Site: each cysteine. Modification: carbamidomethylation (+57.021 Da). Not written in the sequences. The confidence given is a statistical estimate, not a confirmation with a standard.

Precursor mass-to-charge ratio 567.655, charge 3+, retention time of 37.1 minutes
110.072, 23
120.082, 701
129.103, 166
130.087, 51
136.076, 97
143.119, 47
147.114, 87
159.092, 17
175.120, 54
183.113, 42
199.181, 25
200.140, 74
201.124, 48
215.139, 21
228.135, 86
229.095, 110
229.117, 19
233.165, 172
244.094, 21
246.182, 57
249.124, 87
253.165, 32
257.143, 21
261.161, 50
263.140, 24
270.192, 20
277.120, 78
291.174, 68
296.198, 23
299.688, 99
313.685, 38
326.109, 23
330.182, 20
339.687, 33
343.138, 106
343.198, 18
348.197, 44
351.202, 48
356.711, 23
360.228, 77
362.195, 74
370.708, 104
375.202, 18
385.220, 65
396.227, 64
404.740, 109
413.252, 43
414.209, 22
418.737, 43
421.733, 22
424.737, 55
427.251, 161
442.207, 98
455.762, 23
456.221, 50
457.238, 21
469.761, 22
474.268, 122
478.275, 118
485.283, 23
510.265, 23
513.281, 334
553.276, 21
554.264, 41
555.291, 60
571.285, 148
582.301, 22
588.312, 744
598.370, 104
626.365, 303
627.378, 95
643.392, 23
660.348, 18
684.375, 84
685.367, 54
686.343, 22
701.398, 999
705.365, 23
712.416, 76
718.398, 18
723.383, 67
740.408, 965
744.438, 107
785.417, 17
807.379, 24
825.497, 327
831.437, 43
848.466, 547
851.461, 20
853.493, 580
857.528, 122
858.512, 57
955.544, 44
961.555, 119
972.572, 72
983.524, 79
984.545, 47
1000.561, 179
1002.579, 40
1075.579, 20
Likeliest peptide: IRDQLNLFINNNVK (secure)
PTMs: none
Molecular formula: C75H125N23O22
Calculated monoisotopic mass: 1699.9370 Da
Intensity explained: 78%
Cleavages seen: 12 of 13
Protein: Tetraspanin-17 (TSPAN17, Q96FV3)
Protein positions: 121-134
Taxon: Homo sapiens
Neutral mass: 1699.943 Da
Peaks accounted for: 120.082 [imm F], 129.103 [y1-H2O], 130.087 [y1-NH3], 147.114 [y1], 200.140 [internal-LN-CO], 228.135 [internal-LN], 229.095 [internal-NN], 233.165 [internal-LF-CO], 244.094 [internal-DQ], 246.182 [y2], 253.165 [b2-NH3], 257.143 [b4++], 261.161 [internal-LF], 270.192 [b2], 313.685 [b5++], 343.138 [internal-NNN], 343.198 [y3-NH3], 351.202 [y6++], 360.228 [y3], 362.195 [b6-NH3++], 370.708 [b6++], 375.202 [internal-NLF], 385.220 [b3], 418.737 [b7-NH3++], 424.737 [y7++], 427.251 [b7++], 442.207 [internal-NNNV], 456.221 [internal-INNN], 457.238 [y4-NH3], 474.268 [y4], 485.283 [a4], 513.281 [b4], 571.285 [y5-NH3], 588.312 [y5], 598.370 [a5], 626.365 [b5], 684.375 [y6-NH3], 701.398 [y6], 712.416 [a6], 723.383 [b6-NH3], 740.408 [b6], 825.497 [a7], 831.437 [y7-NH3], 848.466 [y7], 853.493 [b7], 961.555 [y8], 972.572 [a8], 1000.561 [b8]

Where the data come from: This sample is of Homo sapiens origin. Peptide fragmentation: HCD.